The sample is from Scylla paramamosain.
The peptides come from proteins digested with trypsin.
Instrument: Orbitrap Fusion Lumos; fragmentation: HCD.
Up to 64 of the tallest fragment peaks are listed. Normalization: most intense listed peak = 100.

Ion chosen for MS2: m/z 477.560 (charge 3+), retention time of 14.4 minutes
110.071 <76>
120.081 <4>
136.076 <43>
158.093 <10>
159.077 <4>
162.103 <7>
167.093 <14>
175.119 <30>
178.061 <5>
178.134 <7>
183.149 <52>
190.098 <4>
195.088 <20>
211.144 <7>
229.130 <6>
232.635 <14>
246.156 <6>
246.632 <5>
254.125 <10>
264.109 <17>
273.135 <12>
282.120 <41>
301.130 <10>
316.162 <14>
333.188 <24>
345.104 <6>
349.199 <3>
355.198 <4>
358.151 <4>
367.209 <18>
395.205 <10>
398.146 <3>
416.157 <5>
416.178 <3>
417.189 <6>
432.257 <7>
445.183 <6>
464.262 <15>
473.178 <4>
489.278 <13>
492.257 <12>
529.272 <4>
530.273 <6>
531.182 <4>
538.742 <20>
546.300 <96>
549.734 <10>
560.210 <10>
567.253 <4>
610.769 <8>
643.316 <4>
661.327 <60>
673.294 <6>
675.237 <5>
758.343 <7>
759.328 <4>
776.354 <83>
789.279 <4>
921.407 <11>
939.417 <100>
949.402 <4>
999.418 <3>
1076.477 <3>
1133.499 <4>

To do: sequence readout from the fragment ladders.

From precursor m/z 477.560 and charge 3+, the neutral mass comes to 1429.658 Da.

Here is the y series, read from the C-terminus and starting from water plus a proton (19.018):
y1 175.119: +156.101 = R
y2 246.156: +71.037 = A
y3 333.188: +87.032 = S
y4 432.257: +99.069 = V
y5 489.278: +57.021 = G
y6 546.300: +57.022 = G
y7 661.327: +115.027 = D
y8 776.354: +115.027 = D
y9 939.417: +163.063 = Y
y10 1076.477: +137.060 = H
y11 1133.499: +57.022 = G
The gap from the last y ion to the whole peptide (MH+) is 297.17, which corresponds to a gap, left open

b-ion series, N-terminus onward, starting at 1.007 (a proton):
b2 211.144: +210.137 = possibly L/I + P (order not shown)
b4 355.198: +144.054 = possibly G + S (order not shown)
b5 492.257: +137.059 = H
b(n) 999.418: +507.161 = a gap, left open

From b 211.144, y 1133.499 and the neutral mass: 87.03 = S

What the steps support is [210.137]SGHYDDGGVSAR; they leave the rest open.

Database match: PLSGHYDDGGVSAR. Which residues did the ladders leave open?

210.137: PL, 210.137 by calculation
Total: 1429.659 Da calculated, 1429.658 Da from the precursor.

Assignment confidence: 0.99
Assigned peaks: 175.119 y1, 246.156 y2, 333.188 y3, 432.257 y4, 489.278 y5, 546.300 y6, 661.327 y7, 776.354 y8, 939.417 y9, 1076.477 y10, 538.742 y10++, 1133.499 y11, 567.253 y11++, 610.769 y12++, 211.144 b2, 355.198 b4, 492.257 b5, 246.632 b5++, 999.418 b10, 158.093 y1-NH3, 229.130 y2-NH3, 316.162 y3-NH3, 529.272 y6-NH3, 643.316 y7-H2O, 758.343 y8-H2O, 759.328 y8-NH3, 921.407 y9-H2O, 183.149 a2, 464.262 a5, 159.077 internal SA, 167.093 internal GH-CO, 195.088 internal GH, 264.109 internal SGH-H2O, 273.135 internal HY-CO, 282.120 internal SGH, 301.130 internal HY, 345.104 internal DDGG, 358.151 internal GHY, 395.205 internal LSGH, 416.157 internal HYD, 445.183 internal SGHY, 473.178 internal GHYD, 531.182 internal HYDD, 110.071 Imm-H, 136.076 Imm-Y